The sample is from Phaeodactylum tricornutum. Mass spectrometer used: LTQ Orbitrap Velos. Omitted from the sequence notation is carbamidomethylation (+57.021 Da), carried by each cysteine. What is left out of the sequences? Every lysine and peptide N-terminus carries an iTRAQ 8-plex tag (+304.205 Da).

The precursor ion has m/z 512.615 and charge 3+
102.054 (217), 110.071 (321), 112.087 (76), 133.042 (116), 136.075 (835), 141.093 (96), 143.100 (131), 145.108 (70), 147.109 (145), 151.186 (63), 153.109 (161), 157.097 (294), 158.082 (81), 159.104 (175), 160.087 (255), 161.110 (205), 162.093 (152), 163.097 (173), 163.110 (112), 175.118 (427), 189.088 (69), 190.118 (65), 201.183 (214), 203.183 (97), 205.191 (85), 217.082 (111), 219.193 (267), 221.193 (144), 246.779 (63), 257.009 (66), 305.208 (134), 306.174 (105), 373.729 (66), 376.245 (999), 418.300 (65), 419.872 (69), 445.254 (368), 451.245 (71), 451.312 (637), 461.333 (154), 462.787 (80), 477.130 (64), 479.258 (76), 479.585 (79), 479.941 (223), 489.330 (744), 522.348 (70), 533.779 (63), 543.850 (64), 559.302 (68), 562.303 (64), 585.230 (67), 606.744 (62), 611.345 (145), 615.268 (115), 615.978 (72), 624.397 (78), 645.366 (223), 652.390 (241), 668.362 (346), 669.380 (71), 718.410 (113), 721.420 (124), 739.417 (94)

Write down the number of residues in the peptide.
Number of residues: 8.

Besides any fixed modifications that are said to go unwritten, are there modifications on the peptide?
No, there is none to report.

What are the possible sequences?
AIYSEGCK
Estimated probability: 0.99

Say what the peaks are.
102.05 -> Imm-E, 133.04 -> Imm-C(cam), 136.08 -> Imm-Y, 305.21 -> cleaved tag, 306.17 -> y2++, 376.25 -> b1, 451.31 -> y1, 461.33 -> a2, 489.33 -> b2, 611.35 -> y2, 624.40 -> a3, 652.39 -> b3, 668.36 -> y3, 739.42 -> b4

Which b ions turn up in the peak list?
b1, b2, b3 and b4.

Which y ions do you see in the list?
y1, y2 and y3.